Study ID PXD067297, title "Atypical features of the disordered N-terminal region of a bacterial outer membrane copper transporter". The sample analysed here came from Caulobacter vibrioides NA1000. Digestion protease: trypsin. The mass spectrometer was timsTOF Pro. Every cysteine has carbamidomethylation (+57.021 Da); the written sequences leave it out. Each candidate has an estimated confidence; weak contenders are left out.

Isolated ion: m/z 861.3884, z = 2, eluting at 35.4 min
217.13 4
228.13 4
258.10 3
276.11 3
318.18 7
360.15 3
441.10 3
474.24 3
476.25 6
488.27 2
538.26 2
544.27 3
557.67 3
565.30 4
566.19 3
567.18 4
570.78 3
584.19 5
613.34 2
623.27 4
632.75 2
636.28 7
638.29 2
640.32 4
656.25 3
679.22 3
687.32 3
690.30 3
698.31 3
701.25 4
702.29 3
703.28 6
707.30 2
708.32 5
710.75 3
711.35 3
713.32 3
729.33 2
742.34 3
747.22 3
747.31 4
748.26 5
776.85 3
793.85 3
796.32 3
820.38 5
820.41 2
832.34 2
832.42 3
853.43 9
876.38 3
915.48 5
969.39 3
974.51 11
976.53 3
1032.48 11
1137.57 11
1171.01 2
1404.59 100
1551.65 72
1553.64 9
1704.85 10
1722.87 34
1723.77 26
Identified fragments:
318.18 b3+
476.25 y4+
636.28 y5+
690.30 b6+
707.30 y6+
820.41 y7+
1032.48 y9+
1404.59 y12+
1551.65 y13+
Ranked matches:
  AVFPDCPDLACTEAR - almost certain
Mods: only the fixed ones | Calculated monoisotopic mass: 1720.7549 Da | Mass error: +4.3 ppm | Intensity explained: 44% | Measured neutral mass: 1720.762 Da | Specificity: one end was not made by the enzyme | Stretches of unproven order: A1-V2, P4-C6, P7-D8, T12-R15